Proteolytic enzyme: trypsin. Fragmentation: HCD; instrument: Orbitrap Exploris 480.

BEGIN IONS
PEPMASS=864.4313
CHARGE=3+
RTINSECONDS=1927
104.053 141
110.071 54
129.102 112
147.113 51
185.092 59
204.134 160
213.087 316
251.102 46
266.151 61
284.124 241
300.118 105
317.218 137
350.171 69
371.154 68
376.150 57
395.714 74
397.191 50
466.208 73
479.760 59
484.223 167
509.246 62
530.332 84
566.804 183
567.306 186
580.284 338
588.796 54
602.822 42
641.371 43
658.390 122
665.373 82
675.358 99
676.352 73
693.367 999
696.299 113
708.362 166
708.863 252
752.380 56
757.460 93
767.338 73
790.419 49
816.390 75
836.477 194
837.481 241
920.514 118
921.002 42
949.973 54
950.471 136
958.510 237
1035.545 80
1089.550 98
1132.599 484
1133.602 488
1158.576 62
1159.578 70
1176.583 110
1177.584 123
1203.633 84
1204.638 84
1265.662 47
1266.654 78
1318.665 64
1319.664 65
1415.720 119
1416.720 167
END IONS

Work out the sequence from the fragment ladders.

From precursor m/z 864.4313 and charge 3+, the neutral mass comes to 2590.272 Da.

Here is the y series, read from the C-terminus and starting from water plus a proton (19.018):
y1 147.113: +128.095 = K
y2 204.134: +57.021 = G
y3 317.218: +113.084 = L/I
y5 530.332: +213.114 = a gap that may be G + R, or N + V (this step gives no order)
y6 658.390: +128.058 = Q
y7 757.460: +99.070 = V
y8 920.514: +163.054 = Y
y9 1035.545: +115.031 = D
y10 1132.599: +97.054 = P
y11 1203.633: +71.034 = A
y12 1318.665: +115.032 = D
y13 1415.720: +97.055 = P
Interval from the last y ion to the full peptide (MH+): 1175.56 = residues left unassigned

The b ions, taken from the N-terminus, build up from a proton (1.007):
b(n) 509.246: +508.239 = residues left unassigned
b(n) 580.284: +71.038 = A
b(n) 693.367: +113.083 = L/I
b(n) 790.419: +97.052 = P
b(n) 958.510: +168.091 = a gap that may be A + P (this step gives no order)
b(n) 1089.550: +131.040 = M
b(n) 1176.583: +87.033 = S

Result: {508.239}ALP{168.091}MSPDAPDYVQ{213.114}LGK, incomplete where a mass is shown. Mass does not tell L from I, so L stands for either.

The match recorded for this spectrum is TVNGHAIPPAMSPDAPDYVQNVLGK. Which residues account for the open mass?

508.239 = TVNGH (calculated 508.239)
168.091 = PA (calculated 168.090)
213.114 = NV (calculated 213.111)
Total: 2590.285 Da calculated, 2590.272 Da from the precursor.

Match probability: 90%
Peak annotations:
| m/z | ion |
|---|---|
| 693.367 | b_7 |
| 1133.602 | y_10 M+1 |
| 1132.599 | y_10 |
| 580.284 | b_6 |
| 213.087 | PD internal |
| 708.863 | y_13++ M+1 |
| 284.124 | PDA internal |
| 958.510 | b_10 |
| 567.306 | y_10++ M+1 |
| 566.804 | y_10++ |
| 484.223 | PPAMS internal |
| 1416.720 | y_13 M+1 |
| 708.362 | y_13++ |
| 204.134 | y_2 |
| 104.053 | immonium M |
| 317.218 | y_3 |
| 1177.584 | b_12 M+1 |
| 658.390 | y_6 |
| 1415.720 | y_13 |
| 920.514 | y_8 |
| 129.102 | y_1-H2O |
| 1176.583 | b_12 |
| 300.118 | SPD internal |
| 675.358 | b_7-H2O |
| 1089.550 | b_11 |
| 757.460 | y_7 |
| 1204.638 | y_11 M+1 |
| 1203.633 | y_11 |
| 530.332 | y_5 |
| 665.373 | a_7 |
| 1035.545 | y_9 |
| 395.714 | b_8++ |
| 1159.578 | b_12-H2O M+1 |
| 371.154 | SPDA internal |
| 1319.664 | y_12 M+1 |
| 1318.665 | y_12 |
| 1158.576 | b_12-H2O |
| 509.246 | b_5 |
| 266.151 | PPA internal |
| 479.760 | b_10++ |
| 185.092 | SP internal |
| 376.150 | PDY internal |
| 949.973 | y_18++ |
| 588.796 | b_12++ |
| 110.071 | immonium H |
| 147.113 | y_1 |
| 397.191 | PPAM internal |
| 790.419 | b_8 |